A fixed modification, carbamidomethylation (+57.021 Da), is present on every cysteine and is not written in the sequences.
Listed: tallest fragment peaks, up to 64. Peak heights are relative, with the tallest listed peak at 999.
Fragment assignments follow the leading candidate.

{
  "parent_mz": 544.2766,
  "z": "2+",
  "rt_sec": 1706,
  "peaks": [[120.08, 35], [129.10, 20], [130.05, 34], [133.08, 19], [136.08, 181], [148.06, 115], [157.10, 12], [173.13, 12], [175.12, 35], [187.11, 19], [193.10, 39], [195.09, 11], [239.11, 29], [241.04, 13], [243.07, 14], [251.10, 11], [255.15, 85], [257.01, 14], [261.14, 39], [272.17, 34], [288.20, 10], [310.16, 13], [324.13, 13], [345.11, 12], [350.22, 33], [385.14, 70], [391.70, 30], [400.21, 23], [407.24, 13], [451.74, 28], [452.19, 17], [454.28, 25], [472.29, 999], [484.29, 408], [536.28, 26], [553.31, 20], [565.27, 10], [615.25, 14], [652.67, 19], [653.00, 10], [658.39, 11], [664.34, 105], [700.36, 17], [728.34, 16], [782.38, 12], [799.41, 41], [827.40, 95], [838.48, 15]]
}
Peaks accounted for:
136.08	imm. Y
148.06	y1
664.34	b6
827.40	b7
799.41	a7
261.14	y2
130.05	y1-H2O
350.22	b3
536.28	b5
452.19	int. HGEQ
407.24	b4
324.13	int. HGE
Peptide: VLHGEQYLE
P(correct): 0.99
Chemical formula: C49H74N12O16; Calculated mass: 1086.5346 Da; Matched intensity: 25%; Cleavages seen: 6 of 8; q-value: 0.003; Taxon: Homo sapiens; Measured neutral mass: 1086.539 Da; Residues whose order the peaks leave open: V1-H3

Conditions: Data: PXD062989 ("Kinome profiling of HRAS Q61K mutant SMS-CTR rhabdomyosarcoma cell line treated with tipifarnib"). The analysed material came from Homo sapiens. Proteolysis was carried out with trypsin. Fragment spectra were generated by HCD and measured on Q Exactive HF.